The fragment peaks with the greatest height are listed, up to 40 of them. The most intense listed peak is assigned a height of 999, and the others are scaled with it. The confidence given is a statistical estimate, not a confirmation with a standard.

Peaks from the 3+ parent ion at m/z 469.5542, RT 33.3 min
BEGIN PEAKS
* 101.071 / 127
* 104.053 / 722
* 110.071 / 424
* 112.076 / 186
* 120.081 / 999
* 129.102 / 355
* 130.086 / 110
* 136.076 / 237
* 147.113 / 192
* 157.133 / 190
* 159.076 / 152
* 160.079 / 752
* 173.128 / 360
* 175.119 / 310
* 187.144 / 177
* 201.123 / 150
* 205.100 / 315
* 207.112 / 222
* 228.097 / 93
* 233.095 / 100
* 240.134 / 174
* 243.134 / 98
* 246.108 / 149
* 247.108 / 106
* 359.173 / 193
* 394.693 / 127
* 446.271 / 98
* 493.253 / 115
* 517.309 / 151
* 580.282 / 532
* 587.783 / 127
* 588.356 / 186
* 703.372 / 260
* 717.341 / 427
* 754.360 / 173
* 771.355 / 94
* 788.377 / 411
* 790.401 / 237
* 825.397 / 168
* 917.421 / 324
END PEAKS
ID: MTGSLEAHSNGFR (99%)
Modified residues: none; Formula: C58H91N19O20S; Explained intensity: 60%; Cleavages seen: 7 of 12; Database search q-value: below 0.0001; Source protein: FACT complex subunit spt16 (dre4, Q8IRG6); Location: 682-694; Neutral mass: 1405.641 Da; Order not fixed by the main ion series: M1-T2, G3-L5, N10-F12
Peak annotations: 120.081 [Imm-F], 104.053 [Imm-M], 580.282 [y5], 717.341 [y6], 110.071 [Imm-H], 788.377 [y7], 173.128 [int. SL-CO], 917.421 [y8], 205.100 [a2], 175.119 [y1], 359.173 [y6++], 159.076 [int. TG], 201.123 [int. SL], 246.108 [int. TGS], 394.693 [y7++], 587.783 [y11++], 493.253 [y4], 233.095 [b2], 243.134 [int. LE], 771.355 [y7-NH3], 228.097 [int. TGS-H2O]

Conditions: The sample was sourced from Drosophila melanogaster. The protein sample was treated with trypsin for digestion. Fragmentation was carried out by HCD, with Q Exactive as the instrument.